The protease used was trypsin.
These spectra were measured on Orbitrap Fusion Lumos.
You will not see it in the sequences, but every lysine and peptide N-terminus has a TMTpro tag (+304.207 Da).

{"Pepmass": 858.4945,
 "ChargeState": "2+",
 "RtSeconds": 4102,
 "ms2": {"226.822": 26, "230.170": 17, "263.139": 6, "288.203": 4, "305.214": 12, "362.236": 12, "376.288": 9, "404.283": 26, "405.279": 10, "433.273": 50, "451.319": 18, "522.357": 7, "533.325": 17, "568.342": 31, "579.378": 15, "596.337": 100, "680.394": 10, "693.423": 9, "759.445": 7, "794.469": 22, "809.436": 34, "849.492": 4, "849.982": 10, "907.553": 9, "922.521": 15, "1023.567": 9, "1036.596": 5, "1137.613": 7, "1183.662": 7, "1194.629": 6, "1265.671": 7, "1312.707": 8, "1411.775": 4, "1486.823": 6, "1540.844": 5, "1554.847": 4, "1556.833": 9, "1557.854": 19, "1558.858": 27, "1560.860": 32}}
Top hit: VEFEITNGAK
Estimated confidence: very high
Formula: C65[13C]14H128N14[15N]4O23
Calculated monoisotopic mass: 1714.9751 Da
Cleavages seen: 9 of 9
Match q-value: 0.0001
Neutral mass: 1714.974 Da
Peak labels:
* 305.214 = whole tag
* 376.288 = a1
* 404.283 = b1
* 451.319 = y1
* 522.357 = y2
* 533.325 = b2
* 579.378 = y3
* 680.394 = b3
* 693.423 = y4
* 794.469 = y5
* 809.436 = b4
* 849.492 = parent-H2O++
* 849.982 = parent-NH3++
* 907.553 = y6
* 922.521 = b5
* 1023.567 = b6
* 1036.596 = y7
* 1137.613 = b7
* 1183.662 = y8
* 1194.629 = b8
* 1265.671 = b9
* 1312.707 = y9